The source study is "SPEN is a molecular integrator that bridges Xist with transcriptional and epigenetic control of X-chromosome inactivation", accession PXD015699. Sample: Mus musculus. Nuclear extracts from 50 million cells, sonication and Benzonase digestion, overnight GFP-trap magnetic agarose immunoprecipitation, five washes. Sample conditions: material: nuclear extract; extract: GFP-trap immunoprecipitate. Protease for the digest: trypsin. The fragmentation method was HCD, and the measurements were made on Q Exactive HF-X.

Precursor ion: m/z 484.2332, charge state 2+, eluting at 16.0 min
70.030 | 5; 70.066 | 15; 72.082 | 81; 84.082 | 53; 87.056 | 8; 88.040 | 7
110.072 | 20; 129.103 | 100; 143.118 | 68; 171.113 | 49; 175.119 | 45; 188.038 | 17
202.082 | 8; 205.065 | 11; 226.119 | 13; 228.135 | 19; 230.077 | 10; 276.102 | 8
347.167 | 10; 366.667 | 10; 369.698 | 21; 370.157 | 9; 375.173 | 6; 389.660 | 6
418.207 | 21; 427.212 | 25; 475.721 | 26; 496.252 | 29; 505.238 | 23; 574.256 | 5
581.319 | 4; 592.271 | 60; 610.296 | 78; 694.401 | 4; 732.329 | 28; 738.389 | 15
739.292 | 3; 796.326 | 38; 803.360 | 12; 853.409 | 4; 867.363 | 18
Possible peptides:
1. NDKNSSFR [0.99]
Matched intensity: 35%
Cleavages seen: 5 of 7
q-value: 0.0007
Source protein: Chromosome-associated kinesin KIF4 (Kif4, P33174)
Position in protein: 227-234
Protein's organism: Mus musculus
Fragment assignments:
mz,ion
175.119,y1
496.252,y4
610.296,y5
738.389,y6
369.698,y6^2
853.409,y7
427.212,y7^2
230.077,b2
418.207,y7-18^2
87.056,a1
202.082,a2
475.721,p-17^2
84.082,immonium K-17
88.040,immonium D